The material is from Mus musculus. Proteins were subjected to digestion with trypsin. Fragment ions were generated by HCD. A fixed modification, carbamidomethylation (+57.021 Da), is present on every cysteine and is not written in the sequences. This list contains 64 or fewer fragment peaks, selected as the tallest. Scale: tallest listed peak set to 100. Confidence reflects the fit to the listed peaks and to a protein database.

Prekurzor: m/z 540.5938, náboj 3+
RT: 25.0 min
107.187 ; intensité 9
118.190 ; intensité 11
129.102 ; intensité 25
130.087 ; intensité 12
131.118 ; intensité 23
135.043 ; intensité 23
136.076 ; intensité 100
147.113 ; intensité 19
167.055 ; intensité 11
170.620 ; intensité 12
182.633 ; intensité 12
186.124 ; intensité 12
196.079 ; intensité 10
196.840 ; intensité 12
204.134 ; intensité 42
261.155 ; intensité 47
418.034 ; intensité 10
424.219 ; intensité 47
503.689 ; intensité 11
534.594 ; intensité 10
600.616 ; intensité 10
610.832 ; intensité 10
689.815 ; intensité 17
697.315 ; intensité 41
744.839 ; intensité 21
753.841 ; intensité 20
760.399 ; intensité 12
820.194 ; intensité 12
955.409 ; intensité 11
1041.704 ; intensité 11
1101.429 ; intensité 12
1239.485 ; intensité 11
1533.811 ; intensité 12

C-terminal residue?
Lysine, K.

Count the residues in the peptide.
Residue count: 15.

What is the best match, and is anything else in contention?
IQSRTSSYSGEYGGK
Chance of being right: 0.99

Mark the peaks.
immonium Y = 136.076 | y4 = 424.219 | y3 = 261.155 | y2 = 204.134 | y7 = 697.315 | y1-18 = 129.102 | y14-18^2 = 744.839 | y14^2 = 753.841 | y1 = 147.113 | y13^2 = 689.815 | y1-17 = 130.087 | b7 = 760.399 | y2-18 = 186.124 | precursor-18^3 = 534.594